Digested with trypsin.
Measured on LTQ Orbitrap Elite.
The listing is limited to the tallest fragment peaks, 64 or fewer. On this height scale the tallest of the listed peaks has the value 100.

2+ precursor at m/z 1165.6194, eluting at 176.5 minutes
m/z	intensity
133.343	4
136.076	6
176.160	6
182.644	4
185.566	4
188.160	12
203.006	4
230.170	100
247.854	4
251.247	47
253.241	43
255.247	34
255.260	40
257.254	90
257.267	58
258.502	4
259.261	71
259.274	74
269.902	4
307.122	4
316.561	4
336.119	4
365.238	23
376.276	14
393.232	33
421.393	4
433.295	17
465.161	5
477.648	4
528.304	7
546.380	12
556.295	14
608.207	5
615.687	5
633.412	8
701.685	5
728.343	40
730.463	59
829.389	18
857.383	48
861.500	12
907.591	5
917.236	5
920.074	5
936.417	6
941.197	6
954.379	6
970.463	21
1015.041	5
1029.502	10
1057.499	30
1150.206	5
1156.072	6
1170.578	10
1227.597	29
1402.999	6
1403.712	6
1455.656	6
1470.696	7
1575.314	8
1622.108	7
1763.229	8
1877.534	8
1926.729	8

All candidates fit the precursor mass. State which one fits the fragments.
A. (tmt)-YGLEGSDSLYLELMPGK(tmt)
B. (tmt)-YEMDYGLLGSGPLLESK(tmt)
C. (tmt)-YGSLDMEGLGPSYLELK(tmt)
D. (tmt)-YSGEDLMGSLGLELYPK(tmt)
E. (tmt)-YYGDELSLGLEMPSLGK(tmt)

(tmt)-YYGDELSLGLEMPSLGK(tmt), listed as E.

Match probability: 99%
Peak annotations:
376.28,y1
433.30,y2
546.38,y3
633.41,y4
730.46,y5
861.50,y6
393.23,b1
556.30,b2
728.34,b4
857.38,b5
970.46,b6
1057.50,b7
1170.58,b8
1227.60,b9
365.24,a1
528.30,a2
829.39,a5
1029.50,a7
336.12,internal YGD
465.16,internal YGDE
136.08,imm. Y
230.17,intact tag